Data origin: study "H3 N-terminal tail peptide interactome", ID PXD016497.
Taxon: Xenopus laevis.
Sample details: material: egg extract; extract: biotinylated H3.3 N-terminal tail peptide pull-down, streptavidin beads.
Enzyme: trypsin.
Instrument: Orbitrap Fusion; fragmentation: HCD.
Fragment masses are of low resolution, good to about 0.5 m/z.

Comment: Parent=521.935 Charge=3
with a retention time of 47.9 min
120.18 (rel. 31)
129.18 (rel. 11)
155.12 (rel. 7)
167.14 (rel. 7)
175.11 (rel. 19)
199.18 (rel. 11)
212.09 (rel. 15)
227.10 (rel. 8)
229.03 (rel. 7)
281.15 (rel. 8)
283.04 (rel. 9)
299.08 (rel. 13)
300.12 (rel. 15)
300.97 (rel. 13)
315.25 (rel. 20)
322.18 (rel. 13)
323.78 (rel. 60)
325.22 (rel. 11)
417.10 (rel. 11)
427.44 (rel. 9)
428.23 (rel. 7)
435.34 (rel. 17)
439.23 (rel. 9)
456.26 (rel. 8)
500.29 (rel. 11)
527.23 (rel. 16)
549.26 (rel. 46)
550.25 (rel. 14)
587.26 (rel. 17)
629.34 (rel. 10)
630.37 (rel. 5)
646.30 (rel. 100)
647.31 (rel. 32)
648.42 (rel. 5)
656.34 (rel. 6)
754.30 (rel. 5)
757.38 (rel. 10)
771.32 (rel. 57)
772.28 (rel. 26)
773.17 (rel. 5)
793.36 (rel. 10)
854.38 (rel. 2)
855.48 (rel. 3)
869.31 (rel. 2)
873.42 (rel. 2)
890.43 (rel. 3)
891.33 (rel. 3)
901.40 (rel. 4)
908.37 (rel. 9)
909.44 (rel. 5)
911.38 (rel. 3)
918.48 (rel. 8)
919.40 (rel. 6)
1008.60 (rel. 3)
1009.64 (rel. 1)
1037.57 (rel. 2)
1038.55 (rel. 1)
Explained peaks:
120.18: imm(F)
175.11: y1
322.18: y2
323.78: y5(2+)
325.22: b3-NH3
435.34: y3
439.23: b4-NH3
456.26: b4
527.23: b5
549.26: y4
550.25: y4 13C
629.34: y5-NH3
630.37: y5-NH3 13C
646.30: y5
647.31: y5 13C
656.34: b6
754.30: b7-NH3
771.32: b7
772.28: b7 13C
793.36: y6
901.40: b8-NH3
908.37: y7
909.44: y7 13C
918.48: b8
919.40: b8 13C
1037.57: y8
1038.55: y8 13C
Peptide candidates:
1. KVNNAEDFPNLFR [0.99]
Mods: none; Calculated mass: 1562.7841 Da; Backbone bonds with an ion: 9 of 12; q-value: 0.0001